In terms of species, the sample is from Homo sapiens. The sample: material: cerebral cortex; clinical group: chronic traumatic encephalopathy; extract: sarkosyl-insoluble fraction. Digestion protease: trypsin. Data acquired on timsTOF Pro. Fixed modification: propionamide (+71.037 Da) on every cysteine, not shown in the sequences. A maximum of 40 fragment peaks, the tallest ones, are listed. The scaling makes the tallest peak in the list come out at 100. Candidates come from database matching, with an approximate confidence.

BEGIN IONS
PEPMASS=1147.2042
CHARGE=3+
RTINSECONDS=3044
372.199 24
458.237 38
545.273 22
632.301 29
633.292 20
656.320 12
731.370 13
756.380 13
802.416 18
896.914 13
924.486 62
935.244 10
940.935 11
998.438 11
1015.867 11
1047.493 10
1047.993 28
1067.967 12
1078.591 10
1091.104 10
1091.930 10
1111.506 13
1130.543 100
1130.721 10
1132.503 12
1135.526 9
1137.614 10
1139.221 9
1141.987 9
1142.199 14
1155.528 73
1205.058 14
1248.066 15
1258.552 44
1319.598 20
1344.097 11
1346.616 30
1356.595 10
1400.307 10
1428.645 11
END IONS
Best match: SAGRPDAVGLPGPGGSEDTASDVSEPSGSAVSSPGER [90%]
Molecular formula: C139H223N43O59
Error: +4.0 ppm
Explained intensity: 59%
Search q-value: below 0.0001
Taxon: Homo sapiens
Neutral mass: 3438.591 Da
What each peak is: [(372.20, "b4"), (458.24, "y4"), (545.27, "y5"), (632.30, "y6"), (731.37, "y7"), (802.42, "y8"), (924.49, "b10"), (1047.49, "b23^2+"), (1130.54, "y12"), (1155.53, "b25^2+"), (1258.55, "y27^2+"), (1319.60, "b29^2+"), (1346.62, "y14")]